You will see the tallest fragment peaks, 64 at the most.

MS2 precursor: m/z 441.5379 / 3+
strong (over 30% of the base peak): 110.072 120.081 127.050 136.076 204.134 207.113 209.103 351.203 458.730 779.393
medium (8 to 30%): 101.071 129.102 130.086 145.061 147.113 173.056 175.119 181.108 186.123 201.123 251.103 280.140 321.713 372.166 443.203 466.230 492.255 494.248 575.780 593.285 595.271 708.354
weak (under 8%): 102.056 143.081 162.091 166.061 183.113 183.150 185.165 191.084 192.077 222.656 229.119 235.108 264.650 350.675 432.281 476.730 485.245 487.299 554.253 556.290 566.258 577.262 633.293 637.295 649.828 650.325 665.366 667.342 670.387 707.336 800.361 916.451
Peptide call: GDYAHALEDFGK (prob. 0.99)
Modified residues: none | Calculated monoisotopic mass: 1321.5939 Da | Mass error: -1.5 ppm | Matched intensity: 68% | Cleavages seen: 11 of 11
Ion assignments: 136.076 is Imm-Y | 458.730 is y8²⁺ | 110.072 is Imm-H | 209.103 is int(AH) | 779.393 is y7 | 351.203 is y3 | 120.081 is Imm-F | 207.113 is int(YA-CO) | 204.134 is y2 | 494.248 is y9²⁺ | 145.061 is a2 | 129.102 is y1-H2O | 173.056 is b2 | 708.354 is y6 | 147.113 is y1 | 372.166 is int(YAH) | 466.230 is y4 | 575.780 is y10²⁺ | 595.271 is y5 | 130.086 is y1-NH3 | 181.108 is int(AH-CO) | 280.140 is int(AHA) | 443.203 is int(YAHA) | 186.123 is y2-H2O | 235.108 is int(YA) | 916.451 is y8 | 102.056 is Imm-E | 577.262 is y5-H2O | 633.293 is y11²⁺ | 485.245 is y9-H2O²⁺

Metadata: Organism(s): Methylocystis hydrogenophila. The sample: strain: SC2; material: cells. Digestion: trypsin. Tandem mass spectra were obtained on Q Exactive.